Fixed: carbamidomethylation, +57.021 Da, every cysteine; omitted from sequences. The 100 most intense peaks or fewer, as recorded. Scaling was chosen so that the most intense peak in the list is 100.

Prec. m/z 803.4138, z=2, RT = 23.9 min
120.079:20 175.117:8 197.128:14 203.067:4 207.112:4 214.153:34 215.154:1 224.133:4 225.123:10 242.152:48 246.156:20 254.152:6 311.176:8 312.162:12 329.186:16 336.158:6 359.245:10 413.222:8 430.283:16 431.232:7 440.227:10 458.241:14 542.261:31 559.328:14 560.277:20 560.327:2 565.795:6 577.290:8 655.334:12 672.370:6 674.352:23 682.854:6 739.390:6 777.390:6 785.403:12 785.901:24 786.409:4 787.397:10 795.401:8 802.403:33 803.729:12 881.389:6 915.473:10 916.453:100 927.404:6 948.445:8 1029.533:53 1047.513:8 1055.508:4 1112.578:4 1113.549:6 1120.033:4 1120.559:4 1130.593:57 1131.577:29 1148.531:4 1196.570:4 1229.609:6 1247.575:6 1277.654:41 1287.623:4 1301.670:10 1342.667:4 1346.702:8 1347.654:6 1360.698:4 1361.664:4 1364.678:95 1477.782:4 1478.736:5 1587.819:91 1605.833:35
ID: QLSFTLNQDEAIAR - secure
Mods: none
Formula: C69H112N20O24
Theoretical neutral mass: 1604.8158 Da
Precursor mass error: -1.7 ppm
Matched intensity: 67%
Bond coverage: 12 of 13
Measured neutral mass: 1604.813 Da
Residues whose order the peaks leave open: N7-Q8
Assigned peaks: 175.117: y1 | 246.156: y2 | 359.245: y3 | 430.283: y4 | 559.328: y5 | 674.352: y6 | 916.453: y8 | 1029.533: y9 | 1130.593: y10 | 565.795: y10 2+ | 1277.654: y11 | 1364.678: y12 | 682.854: y12 2+ | 1477.782: y13 | 739.390: y13 2+ | 242.152: b2 | 329.186: b3 | 577.290: b5 | 1047.513: b9 | 1247.575: b11 | 1360.698: b12 | 1112.578: y10-H2O | 1113.549: y10-NH3 | 1346.702: y12-H2O | 1347.654: y12-NH3 | 225.123: b2-NH3 | 311.176: b3-H2O | 312.162: b3-NH3 | 458.241: b4-H2O | 560.277: b5-NH3 | 672.370: b6-H2O | 787.397: b7-NH3 | 915.473: b8-NH3 | 1229.609: b11-H2O | 1342.667: b12-H2O | 214.153: a2 | 1605.833: p | 336.158: int. SFT | 120.079: F immonium | 215.154: a2 13C | 560.327: y5 13C

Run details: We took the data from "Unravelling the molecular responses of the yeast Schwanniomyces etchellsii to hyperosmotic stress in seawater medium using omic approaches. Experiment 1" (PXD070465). Conditions of this sample: organism: Schwanniomyces etchellsii; strain: CECT 11406; material: yeast cells. Proteins were cut into peptides with trypsin. The instrument used was TripleTOF 6600+.